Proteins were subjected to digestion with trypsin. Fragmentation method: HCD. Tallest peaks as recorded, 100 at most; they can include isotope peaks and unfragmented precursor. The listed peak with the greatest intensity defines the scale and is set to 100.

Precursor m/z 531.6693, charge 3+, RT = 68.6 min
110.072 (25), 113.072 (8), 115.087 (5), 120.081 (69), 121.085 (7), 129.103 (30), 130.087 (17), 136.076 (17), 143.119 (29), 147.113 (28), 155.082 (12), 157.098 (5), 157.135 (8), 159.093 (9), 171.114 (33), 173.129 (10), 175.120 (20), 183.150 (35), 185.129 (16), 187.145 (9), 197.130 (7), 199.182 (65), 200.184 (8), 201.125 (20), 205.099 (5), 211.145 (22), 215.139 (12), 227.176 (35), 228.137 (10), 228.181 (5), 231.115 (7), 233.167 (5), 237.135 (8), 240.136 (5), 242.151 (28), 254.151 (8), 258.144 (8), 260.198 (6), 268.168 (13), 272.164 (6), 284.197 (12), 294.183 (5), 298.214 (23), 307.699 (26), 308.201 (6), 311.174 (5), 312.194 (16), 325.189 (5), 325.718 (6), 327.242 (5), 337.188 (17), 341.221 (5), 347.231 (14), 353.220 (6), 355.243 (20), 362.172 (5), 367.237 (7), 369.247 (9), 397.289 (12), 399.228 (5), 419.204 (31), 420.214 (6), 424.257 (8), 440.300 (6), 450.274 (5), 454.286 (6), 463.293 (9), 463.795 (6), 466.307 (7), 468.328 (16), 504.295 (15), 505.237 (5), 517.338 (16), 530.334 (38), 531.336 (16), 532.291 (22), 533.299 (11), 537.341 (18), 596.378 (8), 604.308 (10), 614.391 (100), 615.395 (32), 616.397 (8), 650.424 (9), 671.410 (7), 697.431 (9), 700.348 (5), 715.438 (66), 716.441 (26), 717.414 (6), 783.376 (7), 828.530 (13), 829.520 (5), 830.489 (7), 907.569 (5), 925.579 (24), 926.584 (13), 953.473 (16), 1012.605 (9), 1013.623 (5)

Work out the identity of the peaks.
147.11 y_1, 260.20 y_2, 347.23 y_3, 517.34 y_5, 614.39 y_6, 307.70 y_6^2+, 715.44 y_7, 828.53 y_8, 925.58 y_9, 463.29 y_9^2+, 1012.61 y_10, 227.18 b_2, 298.21 b_3, 397.29 b_4, 129.10 y_1-H2O, 130.09 y_1-NH3, 596.38 y_6-H2O, 697.43 y_7-H2O, 907.57 y_9-H2O, 454.29 y_9-H2O^2+, 650.42 b_7-H2O, 199.18 a_2, 242.15 internal AVA, 254.15 internal ALS-H2O, 268.17 internal PGL, 272.16 internal ALS, 284.20 internal IAV, 294.18 internal PIT-H2O, 312.19 internal PIT, 399.23 internal SPIT, 200.18 a_2 isotope, 228.18 b_2 isotope, 308.20 y_6^2+ isotope, 463.80 y_9^2+ isotope, 615.40 y_6 isotope, 616.40 y_6 2nd isotope, 716.44 y_7 isotope, 926.58 y_9 isotope

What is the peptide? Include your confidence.
IIAVALSPITPGLSLK (99%)

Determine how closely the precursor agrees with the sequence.
Error -3.3 ppm vs. calculated m/z 531.6710.

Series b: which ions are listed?
b2, b3 and b4.

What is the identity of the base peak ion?
The annotation at m/z 614.391 is y_6, which stands for the last 6 residues (PGLSLK), charge 1+.

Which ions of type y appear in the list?
y1, y2, y3, y5, y6, y7, y8, y9 and y10.